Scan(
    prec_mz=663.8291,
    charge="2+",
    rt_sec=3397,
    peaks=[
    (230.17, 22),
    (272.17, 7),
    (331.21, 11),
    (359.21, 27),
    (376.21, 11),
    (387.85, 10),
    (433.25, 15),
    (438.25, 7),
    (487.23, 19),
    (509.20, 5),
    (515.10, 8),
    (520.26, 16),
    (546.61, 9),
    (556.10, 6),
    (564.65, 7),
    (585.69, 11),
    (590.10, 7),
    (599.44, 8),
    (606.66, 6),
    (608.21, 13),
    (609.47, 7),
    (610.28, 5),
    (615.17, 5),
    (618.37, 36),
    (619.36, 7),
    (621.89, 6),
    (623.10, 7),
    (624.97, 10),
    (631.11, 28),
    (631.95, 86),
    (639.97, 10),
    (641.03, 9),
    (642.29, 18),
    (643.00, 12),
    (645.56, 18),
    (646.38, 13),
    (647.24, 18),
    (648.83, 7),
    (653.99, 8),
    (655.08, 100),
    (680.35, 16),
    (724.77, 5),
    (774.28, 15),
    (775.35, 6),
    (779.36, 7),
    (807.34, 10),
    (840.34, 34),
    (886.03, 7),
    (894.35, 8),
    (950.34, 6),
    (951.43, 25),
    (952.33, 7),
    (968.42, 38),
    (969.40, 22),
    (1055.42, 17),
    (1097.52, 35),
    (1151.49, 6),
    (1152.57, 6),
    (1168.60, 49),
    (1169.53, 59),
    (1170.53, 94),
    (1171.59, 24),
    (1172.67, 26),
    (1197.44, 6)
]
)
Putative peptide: [+229.1629]-EQC[+57.0215]C[+57.0215]SGK[+229.1629]
Match confidence: 99%
Alternatives: n/a
Chemical formula: C47[13C]8H93N13[15N]2O18S2
Theoretical neutral mass: 1325.6474 Da
Matched intensity: 34%
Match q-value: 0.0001
Protein's organism: Rattus norvegicus
Residues the ladder does not order: none
What each peak is: 376.21 (y1) | 433.25 (y2) | 520.26 (y3) | 680.35 (y4) | 840.34 (y5) | 968.42 (y6) | 359.21 (b1) | 487.23 (b2) | 647.24 (b3) | 807.34 (b4) | 894.35 (b5) | 951.43 (b6) | 950.34 (y6-H2O) | 331.21 (a1) | 779.36 (a4) | 655.08 (precursor-H2O^2) | 952.33 (b6 13C) | 969.40 (y6 13C)

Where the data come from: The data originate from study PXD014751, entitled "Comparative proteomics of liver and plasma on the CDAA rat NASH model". The sample under study is from Rattus norvegicus. The sample: strain: Han Wistar (RjHan:WI); time: 12 weeks on diet; diet: CDAA and CSAA animals mixed in one TMT plex. Digested with trypsin. Mass spectrometer Orbitrap Fusion Lumos, fragmentation CID. Fragment m/z values are accurate only to about 0.5.